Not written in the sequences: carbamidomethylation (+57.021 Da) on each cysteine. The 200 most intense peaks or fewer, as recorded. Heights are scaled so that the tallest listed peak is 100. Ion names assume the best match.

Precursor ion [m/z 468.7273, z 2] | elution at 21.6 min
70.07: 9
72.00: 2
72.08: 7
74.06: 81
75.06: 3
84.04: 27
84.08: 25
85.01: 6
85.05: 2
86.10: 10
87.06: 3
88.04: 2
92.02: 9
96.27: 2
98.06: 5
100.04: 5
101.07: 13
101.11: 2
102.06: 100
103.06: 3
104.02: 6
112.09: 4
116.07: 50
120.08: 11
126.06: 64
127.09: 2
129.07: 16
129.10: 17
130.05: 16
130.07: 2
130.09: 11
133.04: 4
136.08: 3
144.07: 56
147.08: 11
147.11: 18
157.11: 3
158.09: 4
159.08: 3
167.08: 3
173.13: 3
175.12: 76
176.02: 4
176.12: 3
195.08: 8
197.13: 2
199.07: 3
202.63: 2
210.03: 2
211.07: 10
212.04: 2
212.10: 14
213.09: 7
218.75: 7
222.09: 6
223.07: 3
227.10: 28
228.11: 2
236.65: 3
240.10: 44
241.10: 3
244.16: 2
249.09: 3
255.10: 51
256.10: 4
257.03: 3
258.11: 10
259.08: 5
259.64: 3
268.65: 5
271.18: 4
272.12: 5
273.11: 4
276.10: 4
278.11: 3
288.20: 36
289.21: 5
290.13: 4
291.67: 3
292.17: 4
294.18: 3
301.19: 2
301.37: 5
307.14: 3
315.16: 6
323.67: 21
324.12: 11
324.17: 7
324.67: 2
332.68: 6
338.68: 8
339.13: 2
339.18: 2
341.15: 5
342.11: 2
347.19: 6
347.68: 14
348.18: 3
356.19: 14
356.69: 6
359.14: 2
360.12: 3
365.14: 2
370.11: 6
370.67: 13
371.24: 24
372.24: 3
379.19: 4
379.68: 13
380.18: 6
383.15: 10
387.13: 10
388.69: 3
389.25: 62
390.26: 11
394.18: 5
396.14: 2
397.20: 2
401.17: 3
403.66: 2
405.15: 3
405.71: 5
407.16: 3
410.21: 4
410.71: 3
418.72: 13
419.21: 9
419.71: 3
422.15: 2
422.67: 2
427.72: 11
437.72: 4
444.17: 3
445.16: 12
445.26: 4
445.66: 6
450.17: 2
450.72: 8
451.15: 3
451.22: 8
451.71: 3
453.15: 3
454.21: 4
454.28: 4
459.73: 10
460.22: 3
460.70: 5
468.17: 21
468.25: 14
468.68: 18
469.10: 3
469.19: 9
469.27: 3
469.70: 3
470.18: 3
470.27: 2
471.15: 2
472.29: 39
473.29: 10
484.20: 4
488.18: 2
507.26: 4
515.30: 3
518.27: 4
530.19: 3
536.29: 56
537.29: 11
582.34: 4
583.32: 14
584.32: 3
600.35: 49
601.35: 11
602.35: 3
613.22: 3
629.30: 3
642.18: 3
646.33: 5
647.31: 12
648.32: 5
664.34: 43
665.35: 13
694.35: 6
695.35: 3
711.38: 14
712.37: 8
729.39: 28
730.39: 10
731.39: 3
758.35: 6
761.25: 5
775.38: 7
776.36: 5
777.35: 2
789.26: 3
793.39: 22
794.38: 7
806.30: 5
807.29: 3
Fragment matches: 175.12 [y1 +R] | 288.20 [y2 +L] | 389.25 [y3 +T] | 536.29 [y4 +M[Oxidation]] | 268.65 [y4^2+] | 664.34 [y5 +Q] | 332.68 [y5^2+] | 793.39 [y6 +E] | 144.07 [b1 +[Acetyl]-T] | 273.11 [b2 +E] | 401.17 [b3 +Q] | 157.11 [y1-H2O] | 158.09 [y1-NH3] | 271.18 [y2-NH3] | 371.24 [y3-H2O] | 472.29 [y4-CH4SO] | 518.27 [y4-H2O] | 236.65 [y4-CH4SO^2+] | 259.64 [y4-H2O^2+] | 600.35 [y5-CH4SO] | 646.33 [y5-H2O] | 647.31 [y5-NH3] | 323.67 [y5-H2O^2+] | 729.39 [y6-CH4SO] | 775.38 [y6-H2O] | 776.36 [y6-NH3] | 255.10 [b2-H2O] | 383.15 [b3-H2O] | 484.20 [b4-CH4SO] | 530.19 [b4-H2O] | 116.07 [a1] | 459.73 [parent-H2O^2+] | 460.22 [parent-NH3^2+] | 387.13 [internal EQM[Oxidation]-H2O] | 405.15 [internal EQM[Oxidation]] | 74.06 [immonium T] | 84.04 [immonium E-H2O] | 86.10 [immonium L/I] | 101.07 [immonium Q] | 102.06 [immonium E] | 112.09 [immonium R-NH3] | 75.06 [immonium T M+1] | 85.05 [immonium E-H2O M+1] | 103.06 [immonium E M+1] | 176.12 [y1 M+1] | 256.10 [b2-H2O M+1] | 289.21 [y2 M+1] | 372.24 [y3-H2O M+1] | 390.26 [y3 M+1] | 473.29 [y4-CH4SO M+1] | 537.29 [y4 M+1] | 601.35 [y5-CH4SO M+1] | 602.35 [y5-CH4SO M+2] | 648.32 [y5-NH3 M+1] | 665.35 [y5 M+1] | 730.39 [y6-CH4SO M+1]
Best hit: [Acetyl]-TEQM[Oxidation]TLR 99%
Modifications: acetylation on the N-terminus and oxidation on M4; Molecular formula: C37H65N11O15S; Explained intensity: 53%; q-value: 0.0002; Protein: Small ribosomal subunit protein RACK1 (RACK1, P63244); Protein's organism: Homo sapiens; Measured neutral mass: 935.440 Da; Stretches of unproven order: none

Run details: The biological source of the sample is Homo sapiens. Enzyme: trypsin. Fragmentation: HCD; instrument: Q Exactive HF.